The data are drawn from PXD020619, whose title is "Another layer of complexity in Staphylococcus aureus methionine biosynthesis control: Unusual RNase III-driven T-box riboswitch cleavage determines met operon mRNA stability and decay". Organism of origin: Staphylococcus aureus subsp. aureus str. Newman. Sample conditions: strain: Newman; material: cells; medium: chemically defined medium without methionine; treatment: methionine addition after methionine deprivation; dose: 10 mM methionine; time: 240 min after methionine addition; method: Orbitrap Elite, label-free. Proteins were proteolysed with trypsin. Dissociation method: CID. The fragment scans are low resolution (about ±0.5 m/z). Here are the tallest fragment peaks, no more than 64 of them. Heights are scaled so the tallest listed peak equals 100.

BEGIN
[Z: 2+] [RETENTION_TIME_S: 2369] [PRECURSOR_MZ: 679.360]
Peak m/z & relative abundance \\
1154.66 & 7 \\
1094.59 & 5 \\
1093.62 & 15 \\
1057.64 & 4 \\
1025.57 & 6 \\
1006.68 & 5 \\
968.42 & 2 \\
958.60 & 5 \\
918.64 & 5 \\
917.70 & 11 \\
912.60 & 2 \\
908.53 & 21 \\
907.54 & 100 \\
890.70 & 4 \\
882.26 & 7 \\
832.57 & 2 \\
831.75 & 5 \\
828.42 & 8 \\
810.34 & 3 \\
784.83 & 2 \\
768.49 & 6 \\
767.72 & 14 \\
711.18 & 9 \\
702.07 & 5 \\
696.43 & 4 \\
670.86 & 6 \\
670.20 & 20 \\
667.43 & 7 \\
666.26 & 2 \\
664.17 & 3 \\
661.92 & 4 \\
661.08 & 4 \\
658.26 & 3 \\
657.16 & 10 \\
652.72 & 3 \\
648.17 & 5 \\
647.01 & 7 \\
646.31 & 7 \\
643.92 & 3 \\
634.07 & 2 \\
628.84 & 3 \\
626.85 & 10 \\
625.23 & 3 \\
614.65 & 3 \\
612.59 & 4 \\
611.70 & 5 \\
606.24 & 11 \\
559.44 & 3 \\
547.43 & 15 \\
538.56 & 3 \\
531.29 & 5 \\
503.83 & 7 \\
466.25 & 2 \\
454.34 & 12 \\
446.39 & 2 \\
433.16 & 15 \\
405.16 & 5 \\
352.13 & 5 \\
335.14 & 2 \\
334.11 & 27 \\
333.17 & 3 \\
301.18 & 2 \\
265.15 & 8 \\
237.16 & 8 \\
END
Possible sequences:
  TYSVPNHIIE(cam)K - low, 55%
  TYSVPNHIIEK(cam) - very low, 20%
The site of the modification is ambiguous.
Observed mass: 1356.705 Da
Assignments (first sequence): 907.54 = y(7), 334.11 = b(3)-18, 908.53 = y(7) iso1, 670.20 = parent-18(2+), 547.43 = y(9)(2+), 433.16 = b(4)-18, 1093.62 = y(9), 454.34 = y(7)(2+), 606.24 = b(10)(2+), 265.15 = b(2), 237.16 = a(2), 1025.57 = b(9), 1006.68 = y(8), 1094.59 = y(9) iso1, 352.13 = b(3), 696.43 = y(5), 559.44 = y(4), 810.34 = y(6), 333.17 = y(2), 912.60 = b(8), 446.39 = y(3)